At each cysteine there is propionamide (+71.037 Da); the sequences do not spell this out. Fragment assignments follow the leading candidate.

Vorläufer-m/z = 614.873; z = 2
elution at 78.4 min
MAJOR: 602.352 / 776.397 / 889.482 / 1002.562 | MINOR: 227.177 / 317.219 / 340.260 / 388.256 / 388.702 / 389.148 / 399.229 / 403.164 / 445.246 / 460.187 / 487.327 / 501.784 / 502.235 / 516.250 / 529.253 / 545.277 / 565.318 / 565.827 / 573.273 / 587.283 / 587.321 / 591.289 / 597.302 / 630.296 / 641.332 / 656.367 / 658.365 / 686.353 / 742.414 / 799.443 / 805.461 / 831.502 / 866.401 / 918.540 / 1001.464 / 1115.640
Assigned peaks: b2 at 227.177; y3 at 317.219; b3 at 340.260; y4 at 388.256; y7++ at 388.702; int. CDV at 389.148; int. ICD at 403.164; y8++ at 445.246; int. CDVA at 460.187; y5 at 487.327; y9++ at 501.784; int. ICDV at 502.235; int. LICD at 516.250; y6 at 602.352; b6 at 742.414; y7 at 776.397; y8 at 889.482; y9 at 1002.562; y10 at 1115.640
Possible sequences:
1. LLLICDVALGK 0.99
PTMs: only the fixed ones
Formula: C56H101N13O15S
Monoisotopic mass: 1227.7261 Da
Bond coverage: 8 of 10
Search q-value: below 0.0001
Residues whose order the peaks leave open: L9-K11

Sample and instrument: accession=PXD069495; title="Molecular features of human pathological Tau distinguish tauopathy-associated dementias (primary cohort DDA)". Sample organism: Homo sapiens. Experimental condition: material: cerebral cortex; clinical group: chronic traumatic encephalopathy; extract: sarkosyl-insoluble fraction. enzyme=trypsin. MS instrument: timsTOF Pro.